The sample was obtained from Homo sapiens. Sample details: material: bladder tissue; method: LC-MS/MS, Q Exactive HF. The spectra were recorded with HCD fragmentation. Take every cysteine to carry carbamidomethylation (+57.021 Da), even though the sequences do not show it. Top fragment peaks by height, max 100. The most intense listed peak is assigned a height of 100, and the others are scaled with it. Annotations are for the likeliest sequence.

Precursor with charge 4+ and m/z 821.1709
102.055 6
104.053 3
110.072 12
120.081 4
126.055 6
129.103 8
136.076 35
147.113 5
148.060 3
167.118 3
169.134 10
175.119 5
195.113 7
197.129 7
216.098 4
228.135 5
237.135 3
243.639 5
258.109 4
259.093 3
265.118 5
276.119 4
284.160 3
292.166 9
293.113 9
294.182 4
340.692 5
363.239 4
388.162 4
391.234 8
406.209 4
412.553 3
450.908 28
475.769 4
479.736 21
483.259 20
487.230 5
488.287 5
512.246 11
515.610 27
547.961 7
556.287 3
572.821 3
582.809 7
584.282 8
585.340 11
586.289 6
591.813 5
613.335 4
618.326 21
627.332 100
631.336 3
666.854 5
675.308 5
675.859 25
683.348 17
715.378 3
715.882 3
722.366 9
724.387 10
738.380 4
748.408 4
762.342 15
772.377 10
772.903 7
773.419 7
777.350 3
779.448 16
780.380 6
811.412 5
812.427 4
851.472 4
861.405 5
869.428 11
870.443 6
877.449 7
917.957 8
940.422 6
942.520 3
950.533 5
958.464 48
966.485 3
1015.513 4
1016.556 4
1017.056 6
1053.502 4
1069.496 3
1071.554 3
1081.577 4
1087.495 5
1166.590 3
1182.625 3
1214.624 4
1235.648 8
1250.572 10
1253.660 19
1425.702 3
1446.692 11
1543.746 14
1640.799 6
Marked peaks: 148.060 y1+; 276.119 y2+; 512.246 y4+; 675.308 y5+; 762.342 y6+; 861.405 y7+; 958.464 y8+; 479.736 y8++; 1250.572 y10+; 1446.692 y12+; 1543.746 y13+; 772.377 y13++; 1640.799 y14+; 869.428 y15++; 917.957 y16++; 966.485 y17++; 738.380 b6+; 950.533 b8+; 475.769 b8++; 1081.577 b9+; 1182.625 b10+; 591.813 b10++; 1253.660 b11+; 627.332 b11++; 675.859 b12++; 450.908 b12+++; 724.387 b13++; 483.259 b13+++; 515.610 b14+++; 547.961 b15+++; 1016.556 b19++; 258.109 y2-H2O+; 259.093 y2-NH3+; 1069.496 y9-H2O+; 582.809 b10-H2O++; 1235.648 b11-H2O+; 618.326 b11-H2O++; 666.854 b12-H2O++; 715.378 b13-H2O++; 812.427 b15-H2O++; 167.118 int(PP-CO); 169.134 int(PV-CO); 195.113 int(PP); 197.129 int(PV); 228.135 int(VQ); 237.135 int(HV); 265.118 int(YE-CO); 284.160 int(PVS); 292.166 int(PPP); 293.113 int(YE); 294.182 int(PPV); 388.162 int(SYH); 391.234 int(PPPV); 487.230 int(VSYH); 488.287 int(PPPPV); 584.282 int(PVSYH); 585.340 int(PPPPPV); 586.289 int(PPVYE); 683.348 int(PVSYHV); 102.055 imm(E); 104.053 imm(M); 110.072 imm(H); 136.076 imm(Y); 715.882 b13-H2O++ 13C; 1017.056 b19++ 13C
Proposed peptide: TKEELHLVMTAPPPPPPPVYEPVSYHVQE
Confidence: 99%
Modifications: none; Share of listed intensity explained: 80%; Bond coverage: 19 of 28; From protein: Ezrin (EZR, P15311); Residues: 459-487; Organism: Homo sapiens; Observed mass: 3280.654 Da; Order not fixed by the main ion series: T1-H6, L7-V8, P18-V19, Y20-E21, H26-V27